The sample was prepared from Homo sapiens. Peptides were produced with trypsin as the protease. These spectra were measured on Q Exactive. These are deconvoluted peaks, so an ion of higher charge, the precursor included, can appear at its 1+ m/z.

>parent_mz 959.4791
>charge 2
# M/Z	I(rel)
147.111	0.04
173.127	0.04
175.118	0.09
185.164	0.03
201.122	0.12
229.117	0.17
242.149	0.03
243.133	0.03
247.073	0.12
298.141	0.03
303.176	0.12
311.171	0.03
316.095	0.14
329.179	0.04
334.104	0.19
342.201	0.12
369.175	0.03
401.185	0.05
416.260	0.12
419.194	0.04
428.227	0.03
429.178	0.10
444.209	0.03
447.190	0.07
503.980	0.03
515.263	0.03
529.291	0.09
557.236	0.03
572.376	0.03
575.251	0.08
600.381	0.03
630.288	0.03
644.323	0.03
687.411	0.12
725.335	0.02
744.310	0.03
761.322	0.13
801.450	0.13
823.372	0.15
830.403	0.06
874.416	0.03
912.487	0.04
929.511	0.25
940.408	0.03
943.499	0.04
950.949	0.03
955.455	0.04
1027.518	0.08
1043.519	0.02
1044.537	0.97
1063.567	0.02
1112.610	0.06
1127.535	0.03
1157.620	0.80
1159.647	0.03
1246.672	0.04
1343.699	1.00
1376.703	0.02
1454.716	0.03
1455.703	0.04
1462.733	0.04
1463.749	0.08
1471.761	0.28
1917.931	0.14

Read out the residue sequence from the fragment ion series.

The neutral mass calculated from the precursor m/z 959.4791 and charge 2+ is 1916.944 Da.

y series (read from the C-terminus; start 19.018, water plus a proton):
y1 175.118: +156.100 = R
y2 303.176: +128.058 = Q
y3 416.260: +113.084 = L/I
y5 600.381: +184.121 = possibly A + L/I
y6 687.411: +87.030 = S
y7 801.450: +114.039 = N
y8 929.511: +128.061 = Q
y9 1044.537: +115.026 = D
y10 1157.620: +113.083 = L/I
y11 1343.699: +186.079 = W
y12 1471.761: +128.062 = Q
Last y ion to whole peptide (MH+): 446.19 = a gap, not read here

Reading from the N-terminal end, the b series starts at a proton (1.007):
b2 247.073: +246.066 = possibly D + M
b3 334.104: +87.031 = S
b4 447.190: +113.086 = L/I
b5 575.251: +128.061 = Q
b6 761.322: +186.071 = W
b7 874.416: +113.094 = L/I

The steps fix [246.066]SLQWLDQNS[184.121]LQR, where a mass stands for residues that they leave open. L = Leu or Ile.

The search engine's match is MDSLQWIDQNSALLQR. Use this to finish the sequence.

MD accounts for the 246.066 gap (calc. 246.067).
AL accounts for the 184.121 gap (calc. 184.121).
Total: 1916.941 Da calculated, 1916.944 Da from the precursor.

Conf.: almost certain, 99%
Labelled peaks: 1343.699 y11+, 1044.537 y9+, 1157.620 y10+, 1471.761 y12+, 929.511 y8+, 334.104 b3+, 229.117 internal ID, 1917.931 precursor+, 316.095 b3-H2O+, 761.322 b6+, 801.450 y7+, 416.260 y3+, 201.122 internal SL, 303.176 y2+, 687.411 y6+, 247.073 b2+, 429.178 b4-H2O+, 175.118 y1+, 575.251 b5+, 1027.518 y9-NH3+, 447.190 b4+, 173.127 internal SL-CO, 329.179 internal SLQ, 912.487 y8-NH3+, 419.194 a4+, 600.381 y5+, 444.209 internal DSLQ, 1454.716 y12-NH3+, 242.149 internal LQ, 557.236 b5-H2O+, 874.416 b7+, 311.171 internal SLQ-H2O, 428.227 internal LQW, 950.949 precursor-NH3++